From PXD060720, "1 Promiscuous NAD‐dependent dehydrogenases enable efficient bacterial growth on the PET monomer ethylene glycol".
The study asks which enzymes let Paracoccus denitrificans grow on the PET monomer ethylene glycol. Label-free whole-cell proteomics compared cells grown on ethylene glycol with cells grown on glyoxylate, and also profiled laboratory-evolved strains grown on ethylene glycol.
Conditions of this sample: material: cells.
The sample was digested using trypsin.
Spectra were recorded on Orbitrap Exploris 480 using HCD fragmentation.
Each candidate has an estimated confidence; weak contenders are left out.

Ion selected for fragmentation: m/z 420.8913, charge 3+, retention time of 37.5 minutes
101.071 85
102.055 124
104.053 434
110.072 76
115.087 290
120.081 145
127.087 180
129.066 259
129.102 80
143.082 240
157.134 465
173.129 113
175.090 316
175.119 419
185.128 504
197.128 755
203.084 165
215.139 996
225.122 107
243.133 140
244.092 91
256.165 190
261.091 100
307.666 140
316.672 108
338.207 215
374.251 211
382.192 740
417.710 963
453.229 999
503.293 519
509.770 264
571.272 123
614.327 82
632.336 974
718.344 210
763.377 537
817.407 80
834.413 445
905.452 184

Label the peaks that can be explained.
{"y1 +R": 175.119, "y3 +AK": 374.251, "y4 +E": 503.293, "y5 +E": 632.336, "y5^2": 316.672, "y6 +M": 763.377, "y6^2": 382.192, "y7 +A": 834.413, "y7^2": 417.710, "y8 +A": 905.452, "y8^2": 453.229, "y9^2 +L": 509.770, "b2 +EI": 243.133, "y5-H2O": 614.327, "y5-H2O^2": 307.666, "b2-H2O": 225.122, "b3-H2O": 338.207, "a1": 102.055, "a2": 215.139, "int(AA-CO)": 115.087, "int(AA)": 143.082, "int(LA-CO)": 157.134, "int(AM-CO)": 175.090, "int(LA)": 185.128, "int(AM)": 203.084, "int(LAA)": 256.165, "int(ME)": 261.091, "imm. M": 104.053}

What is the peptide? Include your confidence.
EILAAMEEAKR
Confidence in the match: 0.99

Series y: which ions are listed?
y1, y3, y4, y5, y6, y7, y8 and y9.